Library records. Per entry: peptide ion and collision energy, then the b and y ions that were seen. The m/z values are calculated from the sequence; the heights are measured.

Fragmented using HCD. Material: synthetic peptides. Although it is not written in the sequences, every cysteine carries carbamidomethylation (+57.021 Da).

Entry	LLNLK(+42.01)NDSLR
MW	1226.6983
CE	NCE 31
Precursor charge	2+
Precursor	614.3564
175.1190: 90 y1
227.1754: 340 b2
288.2030: 30 y2
341.2183: 380 b3
375.2350: 180 y3
387.7089: 50 y6++
444.2509: 100 y7++
454.3024: 50 b4
490.2620: 110 y4
501.2724: 110 y8++
557.8144: 60 y9++
604.3049: 579 y5
624.4079: 20 b5
774.4105: 829 y6
887.4945: 460 y7
1001.5374: 999 y8
1114.6215: 70 y9

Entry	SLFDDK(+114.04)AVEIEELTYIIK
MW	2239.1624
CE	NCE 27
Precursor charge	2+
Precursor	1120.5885
147.1128: 70 y1
201.1234: 90 b2
260.1969: 150 y2
348.1918: 40 b3
373.2809: 140 y3
463.2187: 80 b4
536.3442: 140 y4
578.2457: 60 b5
637.3920: 180 y5
750.4760: 110 y6
820.3835: 310 b6
831.9693: 100 y13++
879.5186: 120 y7
889.4827: 150 y14++
891.4207: 370 b7
946.9962: 140 y15++
990.4891: 450 b8
1008.5612: 470 y8
1020.5304: 350 y16++
1077.0725: 50 y17++
1119.5317: 170 b9
1121.6453: 420 y9
1232.6157: 220 b10
1250.6879: 999 y10
1349.7562: 569 y11
1361.6583: 70 b11
1420.7933: 659 y12
1490.7009: 60 b12
1662.9313: 60 y13
1777.9583: 50 y14

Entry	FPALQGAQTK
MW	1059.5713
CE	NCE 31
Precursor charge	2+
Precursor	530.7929
147.1128: 180 y1
245.1284: 170 b2
248.1605: 60 y2
316.1656: 140 b3
373.2138: 20 y7++
376.2191: 20 y3
429.2496: 50 b4
447.2562: 20 y4
457.2587: 999 y9++
504.2776: 210 y5
557.3082: 30 b5
614.3297: 50 b6
632.3362: 200 y6
685.3668: 10 b7
745.4203: 250 y7
813.4254: 20 b8
816.4574: 390 y8
913.5101: 110 y9

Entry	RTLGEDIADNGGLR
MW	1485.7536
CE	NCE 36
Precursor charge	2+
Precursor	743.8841
175.1190: 350 y1
258.1561: 30 b2
288.2030: 20 y2
345.2245: 20 y3
371.2401: 20 b3
402.2459: 80 y4
428.2616: 20 b4
516.2889: 999 y5
557.3042: 110 b5
571.7755: 60 b11++
631.3158: 60 y6
672.3311: 639 b6
702.3529: 90 y7
785.4152: 100 b7
815.4370: 529 y8
856.4523: 90 b8
930.4639: 120 y9
971.4792: 609 b9
1059.5065: 20 y10
1085.5222: 50 b10
1116.5280: 120 y11
1142.5437: 30 b11
1199.5651: 140 b12
1229.6121: 110 y12
1312.6492: 90 b13
1330.6598: 140 y13

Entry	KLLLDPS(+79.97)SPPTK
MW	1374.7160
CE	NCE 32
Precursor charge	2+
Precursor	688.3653
147.1128: 217 y1
242.1863: 253 b2
248.1605: 48 y2
345.2133: 181 y3
355.2704: 397 b3
397.1782: 36 y7++
442.2660: 963 y4
468.3544: 361 b4
529.2980: 385 y5
583.3813: 999 b5
793.3492: 313 y7
908.3761: 132 y8
934.4645: 48 b8
1021.4601: 96 y9
1134.5442: 205 y10
1247.6283: 60 y11

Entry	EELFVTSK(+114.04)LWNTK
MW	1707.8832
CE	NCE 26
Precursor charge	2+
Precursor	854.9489
147.1128: 140 y1
259.0925: 150 b2
362.2034: 320 y3
372.1765: 370 b3
519.2449: 220 b4
548.2827: 240 y4
618.3134: 200 b5
661.3668: 290 y5
669.3643: 230 y10++
725.9062: 290 y11++
903.5047: 240 y6
990.5367: 430 y7
1091.5844: 999 y8
1190.6528: 719 y9
1337.7212: 180 y10

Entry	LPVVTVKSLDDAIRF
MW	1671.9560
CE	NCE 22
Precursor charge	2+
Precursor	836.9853
166.0863: 80 y1
211.1441: 120 b2
310.2125: 280 b3
322.1874: 240 y2
409.2809: 350 b4
435.2714: 100 y3
506.3085: 629 y4
510.3286: 200 b5
609.3970: 380 b6
621.3355: 909 y5
632.8484: 170 y11++
682.3826: 460 y12++
731.9169: 260 y13++
736.3624: 170 y6
737.4920: 599 b7
754.4457: 709 b14++
780.4432: 609 y14++
824.5240: 170 b8
849.4465: 230 y7
936.4785: 999 y8
1052.6350: 819 b10
1064.5735: 869 y9
1163.6418: 190 y10
1167.6620: 340 b11
1264.6896: 420 y11
1351.7832: 100 b13
1363.7579: 130 y12

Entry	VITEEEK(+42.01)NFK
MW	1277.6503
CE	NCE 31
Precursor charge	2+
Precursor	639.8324
147.1128: 40 y1
213.1598: 380 b2
294.1812: 50 y2
314.2074: 60 b3
408.2242: 160 y3
533.7562: 50 y8++
572.2926: 10 b5
578.3297: 150 y4
590.2982: 10 y9++
707.3723: 160 y5
836.4149: 340 y6
965.4575: 210 y7
1066.5051: 999 y8
1179.5892: 50 y9

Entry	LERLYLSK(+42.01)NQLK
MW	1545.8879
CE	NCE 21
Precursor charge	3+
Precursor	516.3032
147.1128: 150 y1
243.1339: 30 b2
251.6528: 10 y4++
260.1969: 50 y2
336.7056: 100 y5++
338.1949: 210 b5++
380.2216: 450 y6++
388.2554: 40 y3
394.7369: 280 b6++
399.2350: 30 b3
436.7636: 220 y7++
438.2529: 120 b7++
502.2984: 380 y4
512.3191: 80 b4
518.2953: 20 y8++
523.3057: 100 b8++
580.3271: 50 b9++
644.3564: 180 b10++
652.8879: 200 y10++
672.4039: 340 y5
675.3824: 659 b5
700.8984: 160 b11++
717.4092: 300 y11++
759.4359: 999 y6
788.4665: 290 b6
872.5200: 160 y7
875.4985: 70 b7
1045.6040: 20 b8